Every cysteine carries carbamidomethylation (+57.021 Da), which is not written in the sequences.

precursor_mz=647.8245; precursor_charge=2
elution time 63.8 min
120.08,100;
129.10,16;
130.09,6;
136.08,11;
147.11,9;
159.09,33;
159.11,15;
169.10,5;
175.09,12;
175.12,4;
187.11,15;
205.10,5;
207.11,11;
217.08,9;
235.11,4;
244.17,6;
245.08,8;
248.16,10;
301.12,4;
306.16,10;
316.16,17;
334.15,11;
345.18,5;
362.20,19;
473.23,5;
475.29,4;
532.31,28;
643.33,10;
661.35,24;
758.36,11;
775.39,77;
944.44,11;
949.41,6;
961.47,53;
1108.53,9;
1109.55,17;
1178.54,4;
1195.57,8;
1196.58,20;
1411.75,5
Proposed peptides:
  VSFWNEGLNTK | confident, 99%
Chemical formula: C59H87N15O18; Theoretical neutral mass: 1293.6354 Da; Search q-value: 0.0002
Fragment matches: 147.11: y1+, 248.16: y2+, 362.20: y3+, 475.29: y4+, 532.31: y5+, 661.35: y6+, 775.39: y7+, 961.47: y8+, 1195.57: y10+, 187.11: b2+, 129.10: y1-H2O+, 130.09: y1-NH3+, 345.18: y3-NH3+, 758.36: y7-NH3+, 944.44: y8-NH3+, 1178.54: y10-NH3+, 169.10: b2-H2O+, 316.16: b3-H2O+, 159.11: a2+, 207.11: internal SF-CO, 235.11: internal SF, 306.16: internal FW-CO, 334.15: internal FW, 120.08: immonium F, 159.09: immonium W

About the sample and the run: Organism of origin: Drosophila melanogaster. Recorded for this sample: strain: w1118; material: sperm from seminal vesicles; time: 7 days old; medium: cornmeal medium. Protease for the digest: trypsin. Run on Q Exactive.